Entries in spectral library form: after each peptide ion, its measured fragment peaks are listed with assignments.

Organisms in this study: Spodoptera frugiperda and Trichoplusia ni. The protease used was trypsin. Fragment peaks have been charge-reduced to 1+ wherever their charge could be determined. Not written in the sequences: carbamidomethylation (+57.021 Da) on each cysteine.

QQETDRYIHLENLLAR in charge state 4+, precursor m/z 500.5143
129.066 13
136.076 7 imm(Y)
165.055 4
175.120 23 y_1+
178.237 4
182.081 7
195.075 4
212.103 8
233.092 5
240.098 16 b_2-NH3+
243.134 4 int(LE)
246.156 53 y_2+
290.113 19
293.114 5
344.161 10
359.241 62 y_3+
369.178 6
385.186 12
426.202 6
472.325 20 y_4+
483.278 4 y_8++
539.302 7
555.268 5
573.274 6
586.367 61 y_5+
591.295 6
634.316 7
634.808 8
690.315 10
698.387 12 y_6-NH3+
698.832 13 b_11-NH3++
700.364 11
715.411 65 y_6+
726.377 7
733.839 5
778.374 12
828.499 36 y_7+
889.410 8
903.394 7 b_7-H2O+
915.437 13
988.484 6
1000.433 10
1016.479 38 b_8-H2O+
1028.511 5
1034.490 6 b_8+
1125.542 26
1137.499 12
1153.535 100 b_9-H2O+
1157.567 8
1395.674 9 b_11-H2O+
1397.814 6 y_11+
1475.651 7
1493.671 41
1509.717 16 b_12-H2O+
1510.702 54 b_12-NH3+
1613.877 41 y_13+
1707.916 5
1724.907 25 y_14-H2O+
1742.923 64 y_14+
1835.933 16
1853.958 45 y_15-NH3+
1870.985 8 y_15+
1964.012 36
1981.029 77
P(correct): 0.99

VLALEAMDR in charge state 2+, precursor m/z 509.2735
157.134 4 int(LA-CO)
175.119 7 y_1+
185.129 4 int(LA)
185.165 33 a_2+
199.181 4
213.160 23 b_2+
227.176 2
243.134 1 int(LE)
273.120 1 y_2-NH3+
284.197 11 b_3+
290.146 1 y_2+
314.172 2 int(ALE)
385.207 1 int(ALEA)
404.160 1 y_3-NH3+
421.187 3 y_3+
429.201 2
492.224 16 y_4+
603.257 2 y_5-H2O+
604.248 1
621.267 28 y_5+
676.351 1
677.358 2
734.352 31 y_6+
788.366 1 y_7-NH3+
789.442 2
790.441 7
805.388 100 y_7+
903.524 3
918.473 14 y_8+
P(correct): 0.99

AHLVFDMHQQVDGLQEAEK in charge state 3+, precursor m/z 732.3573
147.113 8 y_1+
166.062 9
181.109 16 a_2+
192.077 19
199.181 42
209.104 74 b_2+
215.139 7
227.176 44
229.093 16
243.134 10
246.157 8
258.145 7 y_2-H2O+
276.156 6 y_2+
322.188 35 b_3+
340.260 8
342.177 15 b_6++
347.193 12 y_3+
421.257 7 b_4+
462.232 21
476.234 9 y_4+
575.317 18
683.349 11 b_6+
704.358 28
743.356 9
758.340 8
774.402 18 y_7+
814.392 14 b_7+
833.401 14
834.403 20
871.415 8 y_8-H2O+
886.395 7
889.429 23 y_8+
988.497 16 y_9+
993.421 24
993.978 22 y_17++
994.444 61
995.436 29
999.474 7
1049.582 42
1079.514 6 b_9+
1098.539 5 y_10-H2O+
1099.530 7 y_10-NH3+
1105.465 17
1116.549 16 y_10+
1120.619 36
1122.449 21
1123.475 87
1207.578 10 b_10+
1226.595 6 y_11-H2O+
1227.594 15 y_11-NH3+
1234.713 7
1235.546 14
1236.561 100
1244.610 8 y_11+
1349.635 9
1381.668 21 y_12+
1444.761 6
1462.778 27
1478.687 13 b_13+
1512.715 16 y_13+
1774.813 23 y_15+
1873.877 31 y_16+
1969.924 8 y_17-NH3+
2124.015 5 y_18+
P(correct): 0.99

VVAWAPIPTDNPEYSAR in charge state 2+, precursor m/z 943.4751
159.092 9 imm(W)
171.149 4 a_2+
183.150 5 int(PI-CO)
199.144 5 b_2+
211.144 2 int(PI)
230.129 3 int(AW-CO)
258.124 9 int(AW)
270.181 12 b_3+
329.161 7 int(AWA)
341.219 3
357.192 6 int(VAW)
400.236 2
428.170 1
428.222 7
456.259 3 b_4+
482.276 2
496.254 3 y_4+
499.302 3 a_5+
501.279 24
527.298 7 b_5+
624.348 1 b_6+
715.375 2
722.352 6 y_6+
819.370 2 y_7-NH3+
836.393 17 y_7+
885.955 7
951.415 1 y_8+
1131.492 2 y_10-H2O+
1149.518 66 y_10+
1171.568 5
1262.608 3 y_11+
1263.594 1
1270.650 5
1342.633 3 y_12-NH3+
1359.656 100 y_12+
1385.666 16
1430.695 21 y_13+
1616.755 2 y_14+
1771.931 4
1885.937 48 precursor+
P(correct): 0.99

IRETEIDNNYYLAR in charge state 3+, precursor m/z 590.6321
120.081 8
127.814 3
129.102 5
129.885 4
136.075 38 imm(Y)
136.085 3
144.750 4
149.998 4
175.119 7 y_1+
178.209 12
185.127 4
201.124 7
246.157 9 y_2+
274.104 6
279.098 7
309.450 5
359.242 37 y_3+
392.182 11
485.751 7
522.305 100 y_4+
578.255 29
614.944 6
629.327 65 b_5+
685.370 44 y_5+
691.339 21
735.352 7
742.417 10 b_6+
743.302 12
790.403 20
794.313 58
800.392 5
814.363 7
815.367 8
820.401 6 y_13-NH3++
857.434 47 b_7+
954.439 7 b_8-NH3+
971.489 8 b_8+
1022.441 7
1085.524 9 b_9+
P(correct): 0.99